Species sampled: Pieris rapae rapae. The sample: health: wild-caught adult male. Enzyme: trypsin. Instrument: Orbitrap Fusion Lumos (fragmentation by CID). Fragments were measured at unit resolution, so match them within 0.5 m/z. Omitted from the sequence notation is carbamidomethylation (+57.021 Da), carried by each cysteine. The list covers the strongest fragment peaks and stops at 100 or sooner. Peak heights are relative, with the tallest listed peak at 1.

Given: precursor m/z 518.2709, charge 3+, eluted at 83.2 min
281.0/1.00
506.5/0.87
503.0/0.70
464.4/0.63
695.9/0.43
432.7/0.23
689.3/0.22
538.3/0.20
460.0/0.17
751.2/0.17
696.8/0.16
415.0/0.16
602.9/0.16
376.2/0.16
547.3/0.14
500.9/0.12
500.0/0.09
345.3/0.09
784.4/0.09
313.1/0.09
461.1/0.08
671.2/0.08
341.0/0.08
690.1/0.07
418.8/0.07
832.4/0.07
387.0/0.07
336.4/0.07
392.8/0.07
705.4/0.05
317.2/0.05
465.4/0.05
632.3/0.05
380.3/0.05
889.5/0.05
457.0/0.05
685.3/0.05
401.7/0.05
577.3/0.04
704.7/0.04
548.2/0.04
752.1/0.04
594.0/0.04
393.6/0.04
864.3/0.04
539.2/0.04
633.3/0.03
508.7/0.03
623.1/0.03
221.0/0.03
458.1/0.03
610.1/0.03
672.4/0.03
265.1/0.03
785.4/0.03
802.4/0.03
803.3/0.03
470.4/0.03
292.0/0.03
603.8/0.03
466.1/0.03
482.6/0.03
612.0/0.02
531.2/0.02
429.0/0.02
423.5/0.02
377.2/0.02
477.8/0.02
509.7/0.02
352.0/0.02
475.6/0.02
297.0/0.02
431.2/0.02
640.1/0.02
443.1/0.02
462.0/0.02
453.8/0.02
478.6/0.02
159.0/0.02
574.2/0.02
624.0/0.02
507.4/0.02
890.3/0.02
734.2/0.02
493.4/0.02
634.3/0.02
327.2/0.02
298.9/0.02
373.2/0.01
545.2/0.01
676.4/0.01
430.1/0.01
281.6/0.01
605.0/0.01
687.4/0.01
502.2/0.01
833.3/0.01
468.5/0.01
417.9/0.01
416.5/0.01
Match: GSWEYQIGTTLGIK
Confidence in the match: 0.99
Other candidates: none in contention
Mods: none
Molecular formula: C71H109N17O22
Monoisotopic mass: 1551.7933 Da
Precursor error: -1.6 ppm
Source protein: glutamine synthetase (A0A220K8L0)
Neutral mass: 1551.791 Da
Stretches of unproven order: G1-E4, T10-L11, G12-K14
Peak assignments: b3-H2O at 313.1, y3 at 317.2, y7(2+) at 345.3, b6(2+) at 376.2, y8(2+) at 401.7, b7(2+) at 432.7, b4 at 460.0, b9-H2O(2+) at 503.0, y5 at 531.2, y10-H2O(2+) at 538.3, y10(2+) at 547.3, y11-H2O(2+) at 602.9, b5 at 623.1, b5 isotope at 624.0, y6 at 632.3, y7 at 689.3, y7 isotope at 690.1, y12-H2O(2+) at 695.9, b6 at 751.2, b6 isotope at 752.1, y8-H2O at 784.4, y8-H2O isotope at 785.4, y8 at 802.4, b7 at 864.3